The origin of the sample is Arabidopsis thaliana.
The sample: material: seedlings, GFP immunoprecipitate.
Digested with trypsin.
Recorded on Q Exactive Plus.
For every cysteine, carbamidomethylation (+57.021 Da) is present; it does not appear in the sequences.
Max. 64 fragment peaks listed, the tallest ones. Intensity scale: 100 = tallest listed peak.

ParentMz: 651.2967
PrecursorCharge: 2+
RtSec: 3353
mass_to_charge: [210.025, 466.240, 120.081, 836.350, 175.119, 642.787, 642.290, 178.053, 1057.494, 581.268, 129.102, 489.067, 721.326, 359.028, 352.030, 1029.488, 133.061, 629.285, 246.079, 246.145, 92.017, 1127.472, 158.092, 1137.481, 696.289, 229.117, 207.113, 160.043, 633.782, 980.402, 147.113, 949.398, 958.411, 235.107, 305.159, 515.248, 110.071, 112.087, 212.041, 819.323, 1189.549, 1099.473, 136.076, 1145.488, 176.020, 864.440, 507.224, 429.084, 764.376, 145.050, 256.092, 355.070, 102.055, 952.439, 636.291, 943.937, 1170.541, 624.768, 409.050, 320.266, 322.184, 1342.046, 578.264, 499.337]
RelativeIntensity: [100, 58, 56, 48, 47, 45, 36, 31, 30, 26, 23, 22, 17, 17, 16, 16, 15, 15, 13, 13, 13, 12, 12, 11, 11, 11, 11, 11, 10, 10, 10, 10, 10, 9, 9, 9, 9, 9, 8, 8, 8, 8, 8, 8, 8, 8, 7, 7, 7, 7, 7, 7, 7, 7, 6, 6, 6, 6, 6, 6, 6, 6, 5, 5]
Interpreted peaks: y1 at 175.12, y2 at 322.18, y4 at 466.24, y5 at 581.27, y6 at 696.29, b2 at 235.11, b6 at 721.33, b7 at 836.35, b9 at 980.40, b10 at 1127.47, y1-NH3 at 158.09, y2-NH3 at 305.16, y10-NH3 at 1137.48, b7-NH3 at 819.32, a2 at 207.11, a10 at 1099.47, p-H2O^2 at 642.29, p-NH3^2 at 642.79, imm R-NH3 at 112.09, imm F at 120.08
Match: FSTNRDDGSFR [confident, 99%]
Modified residues: none | Molecular formula: C54H80N18O20 | Monoisotopic mass: 1300.5796 Da | Cleavages seen: 6 of 10 | Neutral mass: 1300.579 Da | Order not fixed by the main ion series: F1-S2, T3-R5, G8-S9